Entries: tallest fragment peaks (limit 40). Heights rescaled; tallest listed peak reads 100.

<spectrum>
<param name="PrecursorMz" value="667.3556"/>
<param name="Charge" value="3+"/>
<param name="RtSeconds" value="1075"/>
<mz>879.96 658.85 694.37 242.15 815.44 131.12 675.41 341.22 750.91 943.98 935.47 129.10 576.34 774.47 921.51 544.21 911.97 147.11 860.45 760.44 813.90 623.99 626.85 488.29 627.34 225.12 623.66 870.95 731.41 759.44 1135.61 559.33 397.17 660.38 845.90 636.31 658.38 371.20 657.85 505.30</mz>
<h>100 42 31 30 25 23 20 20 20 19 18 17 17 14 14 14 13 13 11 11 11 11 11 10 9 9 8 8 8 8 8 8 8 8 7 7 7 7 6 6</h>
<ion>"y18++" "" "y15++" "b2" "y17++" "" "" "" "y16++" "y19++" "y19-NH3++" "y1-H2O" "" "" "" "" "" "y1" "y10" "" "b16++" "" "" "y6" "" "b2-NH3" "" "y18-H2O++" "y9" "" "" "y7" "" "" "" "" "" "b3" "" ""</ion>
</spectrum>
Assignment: LQEELGNRTVEATAGGGAVK [99%]
Mods: none; Monoisotopic mass: 1999.0334 Da; Backbone bonds with an ion: 11 of 19; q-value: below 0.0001; Order not shown by the fragments: G6-V10, A12-T13, G17-V19
Probably mixed in: QADVM(ox)VVAGTVTK (2+), giving 505.30 y5; 576.34 y6; 675.41 y7; 774.47 y8; 921.51 y9; 1135.61 y11

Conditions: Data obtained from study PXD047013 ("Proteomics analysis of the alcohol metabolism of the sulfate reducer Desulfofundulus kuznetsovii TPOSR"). The biological source of the sample is Desulfofundulus sp. TPOSR. Conditions of this sample: strain: TPOSR (DSM 110707); genome: GCF_011393055.1; material: cells; treatment: lactate (20 mM) as electron donor; time: mid-exponential phase. Proteolysis: trypsin. How were the spectra acquired? On Orbitrap Exploris 480, using HCD.